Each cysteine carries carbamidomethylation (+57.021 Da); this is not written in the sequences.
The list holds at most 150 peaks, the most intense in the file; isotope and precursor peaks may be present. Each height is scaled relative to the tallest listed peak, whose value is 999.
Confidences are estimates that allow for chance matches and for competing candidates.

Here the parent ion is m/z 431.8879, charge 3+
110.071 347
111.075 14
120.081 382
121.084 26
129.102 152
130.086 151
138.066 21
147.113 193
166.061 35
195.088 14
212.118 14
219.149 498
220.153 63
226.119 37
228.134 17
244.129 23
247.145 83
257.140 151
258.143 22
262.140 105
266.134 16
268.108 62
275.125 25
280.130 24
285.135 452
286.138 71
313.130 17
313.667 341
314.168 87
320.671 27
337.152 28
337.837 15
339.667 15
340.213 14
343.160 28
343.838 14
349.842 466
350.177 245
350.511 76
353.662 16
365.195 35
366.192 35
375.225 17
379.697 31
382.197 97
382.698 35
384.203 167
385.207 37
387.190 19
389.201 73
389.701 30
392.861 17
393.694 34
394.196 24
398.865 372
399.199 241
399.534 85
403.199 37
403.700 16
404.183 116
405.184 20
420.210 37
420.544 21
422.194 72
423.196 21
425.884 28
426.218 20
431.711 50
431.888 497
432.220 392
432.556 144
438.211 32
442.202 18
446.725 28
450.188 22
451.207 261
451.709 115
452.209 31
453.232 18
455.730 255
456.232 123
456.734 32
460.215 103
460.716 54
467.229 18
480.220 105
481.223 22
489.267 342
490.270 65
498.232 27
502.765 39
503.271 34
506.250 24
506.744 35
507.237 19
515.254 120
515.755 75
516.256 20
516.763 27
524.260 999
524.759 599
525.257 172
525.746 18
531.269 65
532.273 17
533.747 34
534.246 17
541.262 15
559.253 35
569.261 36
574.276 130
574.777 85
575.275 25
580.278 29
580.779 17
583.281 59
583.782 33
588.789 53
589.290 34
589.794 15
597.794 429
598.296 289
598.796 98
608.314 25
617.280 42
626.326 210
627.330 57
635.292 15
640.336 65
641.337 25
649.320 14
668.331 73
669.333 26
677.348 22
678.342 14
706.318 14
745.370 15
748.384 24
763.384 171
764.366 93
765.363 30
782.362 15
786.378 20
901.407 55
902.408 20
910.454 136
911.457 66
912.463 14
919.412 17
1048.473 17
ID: VFHFHHGGLDK
Reliability: 0.99
Chemical formula: C61H84N18O14
Mass error: +0.3 ppm
Share of listed intensity explained: 82%
Bond coverage: 9 of 10
Labelled peaks: 147.113 (y1); 262.140 (y2); 375.225 (y3); 489.267 (y5); 626.326 (y6); 313.667 (y6^2); 763.384 (y7); 382.197 (y7^2); 910.454 (y8); 455.730 (y8^2); 524.260 (y9^2); 349.842 (y9^3); 597.794 (y10^2); 398.865 (y10^3); 247.145 (b2); 384.203 (b3); 531.269 (b4); 668.331 (b5); 403.199 (b6^2); 574.276 (b10^2); 129.102 (y1-18); 130.086 (y1-17); 244.129 (y2-18); 608.314 (y6-18); 745.370 (y7-18); 446.725 (y8-18^2); 515.254 (y9-18^2); 588.789 (y10-18^2); 366.192 (b3-18); 219.149 (a2); 640.336 (a5); 425.884 (parent-18^3); 431.888 (parent^3); 195.088 (internal HG); 228.134 (internal GGL); 257.140 (internal FH-28); 275.125 (internal HH); 285.135 (internal FH); 286.138 (internal GLD); 343.160 (internal GGLD); 365.195 (internal HGGL); 422.194 (internal HFH); 559.253 (internal HFHH); 569.261 (internal FHFH); 110.071 (immonium H); 120.081 (immonium F); 111.075 (immonium H iso1); 121.084 (immonium F iso1); 220.153 (a2 iso1); 258.143 (internal FH-28 iso1); 314.168 (y6^2 iso1); 350.177 (y9^3 iso1); 350.511 (y9^3 iso2); 382.698 (y7^2 iso1); 385.207 (b3 iso1); 399.199 (y10^3 iso1); 399.534 (y10^3 iso2); 403.700 (b6^2 iso1); 423.196 (internal HFH iso1); 426.218 (parent-18^3 iso1); 432.220 (parent^3 iso1); 432.556 (parent^3 iso2); 456.232 (y8^2 iso1); 456.734 (y8^2 iso2); 490.270 (y5 iso1); 515.755 (y9-18^2 iso1); 516.256 (y9-18^2 iso2); 524.759 (y9^2 iso1); 525.257 (y9^2 iso2); 532.273 (b4 iso1); 574.777 (b10^2 iso1); 575.275 (b10^2 iso2); 589.290 (y10-18^2 iso1); 589.794 (y10-18^2 iso2); 598.296 (y10^2 iso1); 598.796 (y10^2 iso2); 627.330 (y6 iso1); 641.337 (a5 iso1); 669.333 (b5 iso1); 911.457 (y8 iso1); 912.463 (y8 iso2)

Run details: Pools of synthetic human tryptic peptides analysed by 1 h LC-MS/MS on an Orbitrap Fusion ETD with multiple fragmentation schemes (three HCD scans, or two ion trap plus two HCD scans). Experimental condition: run type: standard. Acquired with HCD fragmentation. Sample: chemically synthesised peptides.